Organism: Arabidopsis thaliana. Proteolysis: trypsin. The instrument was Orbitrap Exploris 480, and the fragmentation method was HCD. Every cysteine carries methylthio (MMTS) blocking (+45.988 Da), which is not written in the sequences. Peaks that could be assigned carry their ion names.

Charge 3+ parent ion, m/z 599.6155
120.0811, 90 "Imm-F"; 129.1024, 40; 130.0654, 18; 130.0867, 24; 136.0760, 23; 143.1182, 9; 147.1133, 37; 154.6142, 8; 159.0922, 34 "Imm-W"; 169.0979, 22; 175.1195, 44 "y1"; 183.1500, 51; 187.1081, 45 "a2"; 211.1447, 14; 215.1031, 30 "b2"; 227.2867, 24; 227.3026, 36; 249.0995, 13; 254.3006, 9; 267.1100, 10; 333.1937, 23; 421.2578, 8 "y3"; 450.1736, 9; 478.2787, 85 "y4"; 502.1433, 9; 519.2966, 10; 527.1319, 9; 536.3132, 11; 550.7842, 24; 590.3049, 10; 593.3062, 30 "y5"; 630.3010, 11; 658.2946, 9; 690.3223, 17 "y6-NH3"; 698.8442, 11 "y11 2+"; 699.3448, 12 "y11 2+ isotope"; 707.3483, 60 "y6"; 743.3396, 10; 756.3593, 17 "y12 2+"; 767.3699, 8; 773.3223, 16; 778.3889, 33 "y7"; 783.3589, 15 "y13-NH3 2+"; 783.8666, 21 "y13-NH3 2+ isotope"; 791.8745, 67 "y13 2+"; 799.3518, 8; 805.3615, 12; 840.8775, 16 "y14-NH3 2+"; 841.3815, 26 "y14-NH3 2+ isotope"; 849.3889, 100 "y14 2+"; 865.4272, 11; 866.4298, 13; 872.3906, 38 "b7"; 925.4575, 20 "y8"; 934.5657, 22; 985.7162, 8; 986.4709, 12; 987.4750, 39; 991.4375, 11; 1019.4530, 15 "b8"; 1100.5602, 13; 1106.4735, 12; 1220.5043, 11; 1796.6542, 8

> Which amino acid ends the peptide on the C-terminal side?
R, that is, arginine.

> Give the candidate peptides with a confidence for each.
VDADRWEFANDGFVR 0.99

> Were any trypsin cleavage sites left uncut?
Yes, 1: after R5.

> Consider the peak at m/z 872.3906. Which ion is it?
The ion at m/z 872.3906 is b7, corresponding to the first 7 residues (VDADRWE), charge 1+.